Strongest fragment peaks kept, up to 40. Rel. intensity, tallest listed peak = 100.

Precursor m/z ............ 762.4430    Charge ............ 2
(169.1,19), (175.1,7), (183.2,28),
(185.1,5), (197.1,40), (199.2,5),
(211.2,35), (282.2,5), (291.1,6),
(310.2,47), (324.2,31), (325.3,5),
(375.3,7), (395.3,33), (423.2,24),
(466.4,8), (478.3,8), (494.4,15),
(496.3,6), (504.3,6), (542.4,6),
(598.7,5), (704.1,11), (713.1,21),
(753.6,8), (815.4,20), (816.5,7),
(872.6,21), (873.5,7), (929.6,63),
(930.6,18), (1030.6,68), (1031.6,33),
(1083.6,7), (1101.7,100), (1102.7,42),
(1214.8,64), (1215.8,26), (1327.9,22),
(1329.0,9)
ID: VPIIATGGPTIESIR (99%)
Modifications: none
Monoisotopic mass: 1522.8719 Da
Precursor error: -0.3 ppm
Source protein: Hydrolase (Ccel_2433, B8I5M7)
Position in protein: 173-187
Taxon: Ruminiclostridium cellulolyticum
Order not fixed by the main ion series: P9-I11, S13-I14
Annotated peaks:
(169.1,19) <a2>, (175.1,7) <y1>, (183.2,28) <?>,
(185.1,5) <?>, (197.1,40) <b2>, (199.2,5) <?>,
(211.2,35) <?>, (282.2,5) <a3>, (291.1,6) <?>,
(310.2,47) <b3>, (324.2,31) <?>, (325.3,5) <?>,
(375.3,7) <y3>, (395.3,33) <a4>, (423.2,24) <b4>,
(466.4,8) <a5>, (478.3,8) <?>, (494.4,15) <b5>,
(496.3,6) <?>, (504.3,6) <y4>, (542.4,6) <y11-H2O++>,
(598.7,5) <?>, (704.1,11) <y14-H2O++>, (713.1,21) <y14++>,
(753.6,8) <prec-H2O++>, (815.4,20) <y7>, (816.5,7) <y7 isotope>,
(872.6,21) <y8>, (873.5,7) <y8 isotope>, (929.6,63) <y9>,
(930.6,18) <y9 isotope>, (1030.6,68) <y10>, (1031.6,33) <y10 isotope>,
(1083.6,7) <y11-H2O>, (1101.7,100) <y11>, (1102.7,42) <y11 isotope>,
(1214.8,64) <y12>, (1215.8,26) <y12 isotope>, (1327.9,22) <y13>,
(1329.0,9) <y13 isotope>

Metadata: Conditions of this sample: organism: Ruminiclostridium cellulolyticum + Desulfovibrio vulgaris + Methanospirillum hungatei + Methanosaeta concilii; strain: H10 + Hildenborough + JF-1 + GP6; material: cells (quad-culture cell pellet); medium: modified VM medium with 10 g/L cellulose. enzyme=trypsin. The peptide ions were fragmented by HCD; the mass spectrometer was LTQ Orbitrap Elite. Fragments were measured at unit resolution, so match them within 0.5 m/z.